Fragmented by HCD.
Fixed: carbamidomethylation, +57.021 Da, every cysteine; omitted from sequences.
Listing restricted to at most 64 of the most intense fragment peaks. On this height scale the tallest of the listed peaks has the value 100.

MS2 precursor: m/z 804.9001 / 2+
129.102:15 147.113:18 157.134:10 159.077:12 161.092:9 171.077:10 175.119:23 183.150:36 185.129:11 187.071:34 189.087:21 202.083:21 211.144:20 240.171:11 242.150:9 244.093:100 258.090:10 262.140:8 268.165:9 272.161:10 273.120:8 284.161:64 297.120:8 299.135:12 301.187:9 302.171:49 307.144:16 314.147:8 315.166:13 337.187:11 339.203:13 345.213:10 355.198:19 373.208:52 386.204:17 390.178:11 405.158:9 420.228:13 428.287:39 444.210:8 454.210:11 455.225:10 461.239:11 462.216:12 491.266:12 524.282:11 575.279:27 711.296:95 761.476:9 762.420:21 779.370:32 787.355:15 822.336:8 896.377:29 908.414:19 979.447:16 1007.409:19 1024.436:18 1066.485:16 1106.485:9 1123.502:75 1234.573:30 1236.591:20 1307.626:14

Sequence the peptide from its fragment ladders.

The precursor is at m/z 804.9001, its charge is 2+, and its neutral mass is 1607.786 Da.

We read the y series from the C-terminus, starting from water plus a proton (19.018):
y1 147.113: +128.095 = K
y2 262.140: +115.027 = D
y4 461.239: +199.099 = a gap that could be A + Q
y5 575.279: +114.040 = N
y7 779.370: +204.091 = a gap that could be F + G
y8 908.414: +129.044 = E
y9 979.447: +71.033 = A
y10 1066.485: +87.038 = S
y11 1123.502: +57.017 = G
y12 1236.591: +113.089 = L/I
y13 1307.626: +71.035 = A
Subtracting the last y ion from MH+: 301.17 = a gap of unknown composition

The b series is read from the N-terminus and starts from a proton (1.007):
b2 189.087: +188.080 = a gap that could be G + M, or S + T
b3 302.171: +113.084 = L/I
b4 373.208: +71.037 = A

Partial sequence: {188.080}LALGSAE{204.091}N{199.099}DK. I and L are not distinguished.

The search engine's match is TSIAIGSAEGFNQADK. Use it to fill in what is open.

Gap 188.080 -> TS (188.080)
Gap 204.091 -> GF (204.090)
Gap 199.099 -> QA (199.096)
The peptide's calculated mass is 1607.779 Da.

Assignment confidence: 99%
Fragment assignments:
ion	m/z
y11	1123.502
b3-H2O	284.161
b4	373.208
b3	302.171
y7	779.370
y5	575.279
b2	189.087
y12	1236.591
b4-H2O	355.198
y8	908.414
y1	147.113
y10	1066.485
y9	979.447
y1-H2O	129.102
y13	1307.626
y3-H2O	315.166
int(FNQ)	390.178
y4	461.239
a4	345.213
int(SIA)	272.161
b2-H2O	171.077
int(AIG)	242.150
y11-NH3	1106.485
a2	161.092
int(NQA)	314.147
y2	262.140
y4-NH3	444.210